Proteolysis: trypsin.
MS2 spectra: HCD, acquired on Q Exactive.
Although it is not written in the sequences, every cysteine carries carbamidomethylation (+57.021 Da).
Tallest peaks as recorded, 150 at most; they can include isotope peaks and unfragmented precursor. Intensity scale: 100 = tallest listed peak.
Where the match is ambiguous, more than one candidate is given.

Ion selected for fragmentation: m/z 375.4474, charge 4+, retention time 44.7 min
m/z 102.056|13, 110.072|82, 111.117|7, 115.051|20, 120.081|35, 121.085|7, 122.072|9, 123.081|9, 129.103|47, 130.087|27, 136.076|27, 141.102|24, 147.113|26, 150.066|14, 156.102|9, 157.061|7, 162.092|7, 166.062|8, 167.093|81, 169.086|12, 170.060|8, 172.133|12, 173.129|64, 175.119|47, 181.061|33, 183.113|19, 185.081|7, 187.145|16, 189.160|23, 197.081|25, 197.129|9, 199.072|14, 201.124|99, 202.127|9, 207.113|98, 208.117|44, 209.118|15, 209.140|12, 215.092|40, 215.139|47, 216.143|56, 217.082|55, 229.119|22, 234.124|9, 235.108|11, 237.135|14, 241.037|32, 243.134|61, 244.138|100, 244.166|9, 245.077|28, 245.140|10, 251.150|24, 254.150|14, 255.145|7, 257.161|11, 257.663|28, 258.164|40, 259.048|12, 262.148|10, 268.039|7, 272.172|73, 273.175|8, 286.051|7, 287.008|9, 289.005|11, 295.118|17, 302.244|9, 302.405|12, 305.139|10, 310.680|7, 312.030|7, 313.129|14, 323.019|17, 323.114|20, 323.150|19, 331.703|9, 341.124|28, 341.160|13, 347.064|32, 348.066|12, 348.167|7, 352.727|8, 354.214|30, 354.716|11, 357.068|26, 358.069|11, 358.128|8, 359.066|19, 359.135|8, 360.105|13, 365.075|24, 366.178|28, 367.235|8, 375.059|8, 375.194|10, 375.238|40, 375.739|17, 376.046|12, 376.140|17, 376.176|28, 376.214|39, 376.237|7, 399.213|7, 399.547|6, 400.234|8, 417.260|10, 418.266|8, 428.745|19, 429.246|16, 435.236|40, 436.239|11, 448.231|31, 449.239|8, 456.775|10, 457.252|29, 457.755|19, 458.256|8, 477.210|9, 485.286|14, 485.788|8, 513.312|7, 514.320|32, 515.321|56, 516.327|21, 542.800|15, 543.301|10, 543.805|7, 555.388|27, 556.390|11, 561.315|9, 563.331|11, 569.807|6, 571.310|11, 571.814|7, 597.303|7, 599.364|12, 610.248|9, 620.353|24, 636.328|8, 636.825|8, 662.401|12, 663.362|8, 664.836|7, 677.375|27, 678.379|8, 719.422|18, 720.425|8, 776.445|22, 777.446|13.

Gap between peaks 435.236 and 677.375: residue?
gap=242.139; residue=lysine (K) with a diglycine remnant of ubiquitin; residue mass=242.138

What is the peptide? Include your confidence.
LDEDLHVK[+114.0429]YPR
Est. probability: 99%

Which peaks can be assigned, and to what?
  201.124 a2
  110.072 imm. H
  272.172 y2
  175.119 y1
  435.236 y3
  457.252 y6^2
  677.375 y4
  136.076 imm. Y
  776.445 y5
  229.119 b2
  457.755 y6^2 iso1
  777.446 y5 iso1
  102.056 imm. E
  436.239 y3 iso1
  571.310 y8^2
  202.127 a2 iso1
  273.175 y2 iso1
  678.379 y4 iso1
  458.256 y6^2 iso2
  571.814 y8^2 iso1
  255.145 y2-NH3

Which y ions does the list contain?
y1, y2, y3, y4, y5, y6 and y8.